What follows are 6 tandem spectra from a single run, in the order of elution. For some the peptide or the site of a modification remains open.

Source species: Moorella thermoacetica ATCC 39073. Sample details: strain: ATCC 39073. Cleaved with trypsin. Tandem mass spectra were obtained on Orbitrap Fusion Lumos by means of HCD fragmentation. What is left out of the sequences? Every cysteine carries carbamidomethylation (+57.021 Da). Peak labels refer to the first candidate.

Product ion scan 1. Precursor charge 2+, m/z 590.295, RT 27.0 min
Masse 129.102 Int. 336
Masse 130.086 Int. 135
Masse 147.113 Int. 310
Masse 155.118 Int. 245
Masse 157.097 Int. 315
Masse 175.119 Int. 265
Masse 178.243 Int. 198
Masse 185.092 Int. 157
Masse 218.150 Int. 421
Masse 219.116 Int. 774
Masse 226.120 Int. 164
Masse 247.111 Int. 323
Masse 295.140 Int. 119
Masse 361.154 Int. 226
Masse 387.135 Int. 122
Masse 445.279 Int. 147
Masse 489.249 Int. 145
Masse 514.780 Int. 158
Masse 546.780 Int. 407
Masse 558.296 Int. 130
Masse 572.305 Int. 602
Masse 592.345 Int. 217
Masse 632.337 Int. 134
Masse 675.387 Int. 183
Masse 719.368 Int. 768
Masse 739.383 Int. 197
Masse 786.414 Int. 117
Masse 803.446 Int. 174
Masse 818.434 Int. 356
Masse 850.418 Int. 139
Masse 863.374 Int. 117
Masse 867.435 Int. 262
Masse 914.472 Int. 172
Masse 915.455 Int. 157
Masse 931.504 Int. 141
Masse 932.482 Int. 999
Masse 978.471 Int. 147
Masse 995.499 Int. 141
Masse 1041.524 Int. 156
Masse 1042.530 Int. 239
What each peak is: 147.113 (y1 +K), 218.150 (y2 +A), 445.279 (y5 +GAV), 592.345 (y6 +F), 739.383 (y7 +M(+15.99)), 867.435 (y8 +Q), 995.499 (y9 +Q), 546.780 (y10++ +P), 185.092 (b2 +SP), 863.374 (b8), 129.102 (y1-H2O), 130.086 (y1-NH3), 675.387 (y7-CH4SO), 803.446 (y8-CH4SO), 850.418 (y8-NH3), 931.504 (y9-CH4SO), 978.471 (y9-NH3), 514.780 (y10-CH4SO++), 295.140 (b3-H2O), 157.097 (a2), 558.296 (p-CH4SO++)
Possible sequences:
  SPQQM(+15.99)FGAVAK (prob. 0.99)
Modifications: oxidation on M5
Calculated mass: 1178.5754 Da
Bonds covered: 9 of 10
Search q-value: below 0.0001
Looks chimeric with: M(+15.99)VNVSENITR, charge 2, m/z 589.79; its peaks: 175.119 (y1), 247.111 (b2), 361.154 (b3), 632.337 (y5), 719.368 (y6), 818.434 (y7), 932.482 (y8)

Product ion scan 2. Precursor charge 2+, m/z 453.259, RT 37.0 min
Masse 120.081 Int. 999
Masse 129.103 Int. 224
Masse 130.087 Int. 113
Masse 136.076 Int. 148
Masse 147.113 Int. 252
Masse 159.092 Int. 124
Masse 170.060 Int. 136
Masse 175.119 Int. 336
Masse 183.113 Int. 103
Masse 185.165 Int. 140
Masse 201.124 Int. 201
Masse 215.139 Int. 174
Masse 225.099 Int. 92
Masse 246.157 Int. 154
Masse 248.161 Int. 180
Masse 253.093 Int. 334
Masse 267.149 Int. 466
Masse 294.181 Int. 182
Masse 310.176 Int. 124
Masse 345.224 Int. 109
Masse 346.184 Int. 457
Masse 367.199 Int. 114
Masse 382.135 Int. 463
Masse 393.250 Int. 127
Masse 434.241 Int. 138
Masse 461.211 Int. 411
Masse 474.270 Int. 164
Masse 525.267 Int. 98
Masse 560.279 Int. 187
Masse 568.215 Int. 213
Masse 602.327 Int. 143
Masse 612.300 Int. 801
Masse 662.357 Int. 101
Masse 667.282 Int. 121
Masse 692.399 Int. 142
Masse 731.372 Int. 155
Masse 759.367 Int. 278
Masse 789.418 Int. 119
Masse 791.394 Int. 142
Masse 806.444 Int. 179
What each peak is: 147.113 (y1 +K), 294.181 (y2 +F), 393.250 (y3 +V), 692.399 (y6 +GEI), 806.444 (y7 +N), 129.103 (y1-H2O), 130.087 (y1-NH3), 789.418 (y7-NH3), 120.081 (Imm-F)
Possible sequences:
  VNGEIVFK (prob. 0.65)
  VNGELVFK (prob. 0.35)
Looks chimeric with: DHEWVEVDGNR, charge 3, m/z 452.54; its peaks: 175.119 (y1), 253.093 (b2), 346.184 (y3), 382.135 (b3), 461.211 (y4), 560.279 (y5), 568.215 (b4), 667.282 (b5)

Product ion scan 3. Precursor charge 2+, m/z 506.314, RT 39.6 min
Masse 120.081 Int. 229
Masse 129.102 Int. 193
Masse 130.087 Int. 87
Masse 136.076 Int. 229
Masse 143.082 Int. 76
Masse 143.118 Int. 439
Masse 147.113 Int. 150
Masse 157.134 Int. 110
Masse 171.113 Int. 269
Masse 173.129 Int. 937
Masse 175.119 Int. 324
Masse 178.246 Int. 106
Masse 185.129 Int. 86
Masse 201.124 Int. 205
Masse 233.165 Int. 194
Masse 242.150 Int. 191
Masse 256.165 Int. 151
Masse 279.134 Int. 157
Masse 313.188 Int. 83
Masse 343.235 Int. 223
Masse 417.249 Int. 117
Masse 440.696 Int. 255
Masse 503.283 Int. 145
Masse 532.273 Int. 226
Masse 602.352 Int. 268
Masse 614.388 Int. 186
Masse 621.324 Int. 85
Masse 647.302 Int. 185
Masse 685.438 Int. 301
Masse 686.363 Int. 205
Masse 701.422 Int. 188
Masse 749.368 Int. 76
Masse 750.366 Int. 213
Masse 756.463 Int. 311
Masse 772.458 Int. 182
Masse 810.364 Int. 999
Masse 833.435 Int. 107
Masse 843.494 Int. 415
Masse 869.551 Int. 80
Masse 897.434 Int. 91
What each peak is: 147.113 (y1 +K), 343.235 (y3 +PV), 614.388 (y6 +GLT), 756.463 (y8 +AA), 869.551 (y9 +L), 143.082 (b2 +AA), 256.165 (b3 +L), 129.102 (y1-H2O), 130.087 (y1-NH3)
Possible sequences:
  AALAAGLTPVK (prob. 0.90)
Modifications: none
Calculated mass: 1010.6124 Da
Bonds covered: 5 of 10
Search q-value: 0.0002
Looks chimeric with: AVAAVVENLK, charge 2, m/z 507.30; its peaks: 171.113 (b2), 242.150 (b3), 313.188 (b4), 503.283 (y4), 602.352 (y5), 701.422 (y6), 772.458 (y7), 843.494 (y8)

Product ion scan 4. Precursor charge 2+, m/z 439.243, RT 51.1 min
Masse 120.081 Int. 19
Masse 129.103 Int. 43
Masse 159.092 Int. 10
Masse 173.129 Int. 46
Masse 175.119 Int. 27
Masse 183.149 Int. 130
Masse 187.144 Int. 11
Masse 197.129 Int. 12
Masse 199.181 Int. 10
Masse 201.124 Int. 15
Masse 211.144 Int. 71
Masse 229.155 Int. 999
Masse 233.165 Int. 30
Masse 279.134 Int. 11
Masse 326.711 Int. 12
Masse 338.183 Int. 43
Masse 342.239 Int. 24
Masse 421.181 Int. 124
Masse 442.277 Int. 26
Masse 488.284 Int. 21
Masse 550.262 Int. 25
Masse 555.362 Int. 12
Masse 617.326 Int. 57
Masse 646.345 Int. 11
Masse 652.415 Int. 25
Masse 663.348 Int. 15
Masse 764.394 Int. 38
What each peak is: 175.119 (y1 +R), 338.183 (y2 +Y), 550.262 (y4 +PD), 663.348 (y5 +L), 764.394 (y6 +T), 197.129 (b2-H2O), 187.144 (a2)
Possible sequences:
  LTLPDYR (prob. 0.90)
Modifications: none
Calculated mass: 876.4705 Da
Bonds covered: 5 of 6
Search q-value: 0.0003

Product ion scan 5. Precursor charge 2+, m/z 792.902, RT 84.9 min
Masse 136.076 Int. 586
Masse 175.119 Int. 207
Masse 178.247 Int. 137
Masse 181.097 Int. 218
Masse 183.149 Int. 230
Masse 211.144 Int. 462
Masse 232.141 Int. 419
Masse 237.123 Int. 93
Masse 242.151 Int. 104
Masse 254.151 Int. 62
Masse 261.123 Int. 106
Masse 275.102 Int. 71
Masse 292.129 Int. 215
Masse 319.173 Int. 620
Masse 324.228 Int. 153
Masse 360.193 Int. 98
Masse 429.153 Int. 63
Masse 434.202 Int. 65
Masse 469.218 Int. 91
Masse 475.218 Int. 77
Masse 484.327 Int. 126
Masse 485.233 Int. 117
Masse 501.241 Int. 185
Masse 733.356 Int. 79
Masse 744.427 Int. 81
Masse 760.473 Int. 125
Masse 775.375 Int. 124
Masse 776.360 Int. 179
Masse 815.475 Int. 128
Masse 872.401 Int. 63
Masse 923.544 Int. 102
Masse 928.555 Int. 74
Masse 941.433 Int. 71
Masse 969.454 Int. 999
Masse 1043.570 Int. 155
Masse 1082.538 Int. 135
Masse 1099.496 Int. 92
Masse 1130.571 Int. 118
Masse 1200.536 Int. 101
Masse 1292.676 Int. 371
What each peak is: 175.119 (y1 +R), 232.141 (y2 +G), 501.241 (y5 +PGD), 872.401 (y8 +GWQ), 969.454 (y9 +P), 485.233 (y9++), 1082.538 (y10 +L), 1292.676 (y12 +PL), 292.129 (b2 +YQ), 275.102 (b2-NH3), 183.149 (int. PL-CO), 211.144 (int. PL), 324.228 (int. PLL), 469.218 (int. PGWQ), 136.076 (Imm-Y)
Possible sequences:
  YQPLLPGWQPGDGR at M+1 (prob. 0.90)
Modifications: none
Calculated mass: 1582.7892 Da
Bonds covered: 7 of 13

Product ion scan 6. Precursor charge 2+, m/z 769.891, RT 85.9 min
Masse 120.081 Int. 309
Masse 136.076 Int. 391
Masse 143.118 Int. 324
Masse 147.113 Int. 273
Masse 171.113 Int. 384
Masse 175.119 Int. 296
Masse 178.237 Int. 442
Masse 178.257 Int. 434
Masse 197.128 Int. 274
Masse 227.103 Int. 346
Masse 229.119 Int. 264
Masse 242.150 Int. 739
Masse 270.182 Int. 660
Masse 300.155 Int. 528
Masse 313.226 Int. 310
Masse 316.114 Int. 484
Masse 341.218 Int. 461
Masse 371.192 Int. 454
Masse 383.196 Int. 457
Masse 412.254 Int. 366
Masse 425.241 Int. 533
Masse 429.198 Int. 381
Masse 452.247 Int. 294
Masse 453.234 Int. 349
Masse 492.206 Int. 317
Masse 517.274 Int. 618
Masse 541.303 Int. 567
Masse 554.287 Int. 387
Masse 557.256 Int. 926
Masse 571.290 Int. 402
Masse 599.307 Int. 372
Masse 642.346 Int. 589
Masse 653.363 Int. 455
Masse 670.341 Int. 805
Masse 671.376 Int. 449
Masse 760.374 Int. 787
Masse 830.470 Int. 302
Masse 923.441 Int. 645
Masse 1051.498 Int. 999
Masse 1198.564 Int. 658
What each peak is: 147.113 (y1 +K), 517.274 (y6), 760.374 (y8 +GW), 923.441 (y9 +Y), 1051.498 (y11 +GA), 1198.564 (y12 +F), 270.182 (b3 +VGL), 341.218 (b4 +A), 313.226 (a4), 242.150 (int. GLA), 120.081 (Imm-F), 136.076 (Imm-Y)
Possible sequences:
  VGLAFGAYGWGGGAQK (prob. 0.90)
Modifications: none
Calculated mass: 1537.7678 Da
Bonds covered: 7 of 15
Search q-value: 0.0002